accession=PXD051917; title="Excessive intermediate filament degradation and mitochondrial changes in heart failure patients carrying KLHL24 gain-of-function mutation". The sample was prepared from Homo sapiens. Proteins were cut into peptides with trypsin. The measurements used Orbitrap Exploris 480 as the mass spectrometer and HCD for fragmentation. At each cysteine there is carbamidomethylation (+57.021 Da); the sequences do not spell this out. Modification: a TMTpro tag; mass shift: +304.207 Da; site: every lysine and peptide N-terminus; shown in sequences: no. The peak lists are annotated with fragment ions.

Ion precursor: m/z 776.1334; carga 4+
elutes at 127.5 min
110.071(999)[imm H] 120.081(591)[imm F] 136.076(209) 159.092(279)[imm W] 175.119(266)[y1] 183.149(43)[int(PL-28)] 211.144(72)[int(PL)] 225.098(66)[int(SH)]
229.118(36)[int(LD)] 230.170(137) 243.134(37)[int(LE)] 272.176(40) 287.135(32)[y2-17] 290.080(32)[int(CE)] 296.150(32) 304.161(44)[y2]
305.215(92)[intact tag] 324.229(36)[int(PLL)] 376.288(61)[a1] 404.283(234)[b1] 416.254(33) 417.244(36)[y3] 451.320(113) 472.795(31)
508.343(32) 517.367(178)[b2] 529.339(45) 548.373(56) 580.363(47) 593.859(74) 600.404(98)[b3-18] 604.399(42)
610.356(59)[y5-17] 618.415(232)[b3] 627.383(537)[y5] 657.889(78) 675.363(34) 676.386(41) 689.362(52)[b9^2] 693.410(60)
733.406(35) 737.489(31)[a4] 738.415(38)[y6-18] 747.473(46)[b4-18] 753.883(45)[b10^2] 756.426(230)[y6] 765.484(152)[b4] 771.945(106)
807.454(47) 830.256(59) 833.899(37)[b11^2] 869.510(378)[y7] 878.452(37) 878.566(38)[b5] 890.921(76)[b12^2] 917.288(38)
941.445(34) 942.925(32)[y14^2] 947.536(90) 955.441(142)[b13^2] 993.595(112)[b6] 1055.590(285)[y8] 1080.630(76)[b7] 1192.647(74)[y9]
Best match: VLTFLDSHCECNEHWLEPLLER (0.99)
Modified residues: only the fixed ones
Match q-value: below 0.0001
Taxon: Homo sapiens
Measured neutral mass: 3100.504 Da
Stretches of unproven order: P18-L19